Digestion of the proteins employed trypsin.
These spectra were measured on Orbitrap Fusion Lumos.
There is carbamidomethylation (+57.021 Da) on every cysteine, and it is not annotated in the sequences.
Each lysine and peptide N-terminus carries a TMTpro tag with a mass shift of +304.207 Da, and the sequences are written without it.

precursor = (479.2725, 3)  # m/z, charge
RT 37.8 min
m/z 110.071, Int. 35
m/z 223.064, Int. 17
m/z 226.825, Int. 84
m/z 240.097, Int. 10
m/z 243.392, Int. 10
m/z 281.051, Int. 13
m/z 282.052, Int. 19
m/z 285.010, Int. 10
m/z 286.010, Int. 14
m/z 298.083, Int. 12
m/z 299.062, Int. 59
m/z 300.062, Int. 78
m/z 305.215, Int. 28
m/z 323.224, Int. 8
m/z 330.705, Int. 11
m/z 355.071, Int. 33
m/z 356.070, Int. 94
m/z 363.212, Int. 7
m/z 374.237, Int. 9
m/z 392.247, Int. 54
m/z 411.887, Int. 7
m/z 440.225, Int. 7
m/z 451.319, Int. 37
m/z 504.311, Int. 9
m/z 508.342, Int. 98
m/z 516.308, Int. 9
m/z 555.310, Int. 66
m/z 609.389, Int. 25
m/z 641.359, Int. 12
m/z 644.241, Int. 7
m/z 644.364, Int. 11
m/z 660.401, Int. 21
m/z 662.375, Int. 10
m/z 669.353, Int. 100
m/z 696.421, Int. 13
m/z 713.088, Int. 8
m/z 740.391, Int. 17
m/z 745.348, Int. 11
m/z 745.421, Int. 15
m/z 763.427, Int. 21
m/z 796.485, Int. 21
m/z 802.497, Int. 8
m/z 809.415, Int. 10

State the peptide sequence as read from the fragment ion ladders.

The neutral mass is 1434.796 Da for the 3+ precursor at m/z 479.2725.

Beginning at water plus a proton (19.018), read the y ions from the C-terminus:
y1 451.319: +432.301 = K(+304.21)
y2 508.342: +57.023 = G
y3 609.389: +101.047 = T
y4 696.421: +87.032 = S
MH+ - last y ion: 739.38 = a gap, left open

b ladder, starting at 1.007 for a proton, read from the N-terminus:
b1 392.247: +391.240 = S with the terminal +304.21
b2 555.310: +163.063 = Y
b3 669.353: +114.043 = N
b4 740.391: +71.038 = A

SYNASTGK, calculated mass 1434.796 Da, is the peptide that was matched.

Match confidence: 0.99
Labelled peaks:
m/z 451.32: y1
m/z 508.34: y2
m/z 609.39: y3
m/z 696.42: y4
m/z 392.25: b1
m/z 555.31: b2
m/z 669.35: b3
m/z 740.39: b4
m/z 809.42: b5-H2O
m/z 641.36: a3
m/z 305.22: tag ion